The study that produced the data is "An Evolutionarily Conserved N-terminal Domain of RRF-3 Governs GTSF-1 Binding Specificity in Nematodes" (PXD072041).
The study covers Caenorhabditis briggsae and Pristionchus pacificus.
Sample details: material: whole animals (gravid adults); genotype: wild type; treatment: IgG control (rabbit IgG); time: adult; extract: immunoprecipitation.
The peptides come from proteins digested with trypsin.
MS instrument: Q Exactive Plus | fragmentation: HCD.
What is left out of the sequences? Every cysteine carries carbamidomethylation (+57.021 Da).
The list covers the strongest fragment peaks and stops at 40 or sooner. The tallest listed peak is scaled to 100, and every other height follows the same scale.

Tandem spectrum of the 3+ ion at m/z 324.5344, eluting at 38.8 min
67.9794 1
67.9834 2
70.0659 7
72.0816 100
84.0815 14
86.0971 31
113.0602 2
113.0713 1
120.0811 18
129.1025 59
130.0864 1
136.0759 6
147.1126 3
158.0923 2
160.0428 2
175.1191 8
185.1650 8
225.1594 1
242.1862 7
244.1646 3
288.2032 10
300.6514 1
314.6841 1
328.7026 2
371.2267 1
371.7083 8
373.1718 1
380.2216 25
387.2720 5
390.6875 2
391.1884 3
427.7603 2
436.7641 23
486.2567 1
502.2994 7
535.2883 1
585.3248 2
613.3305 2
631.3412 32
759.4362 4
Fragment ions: [(175.1191, "y1"), (288.2032, "y2"), (387.2720, "y3"), (502.2994, "y4"), (631.3412, "y5"), (759.4362, "y6"), (380.2216, "y6(2+)"), (436.7641, "y7(2+)"), (585.3248, "b5"), (158.0923, "y1-NH3"), (613.3305, "y5-H2O"), (371.7083, "y6-NH3(2+)"), (427.7603, "y7-H2O(2+)"), (185.1650, "a2"), (242.1862, "int LK"), (371.2267, "int LKE"), (373.1718, "int KED"), (486.2567, "int LKED"), (72.0816, "imm V"), (84.0815, "imm K-NH3"), (86.0971, "imm L/I")]
Candidate sequences:
  VLKEDVLR [99%]
PTMs: none
Molecular formula: C43H78N12O13
Mass error: +0.2 ppm
Matched intensity: 71%
Bond coverage: 7 of 7
Measured neutral mass: 970.581 Da
Residues the ladder does not order: none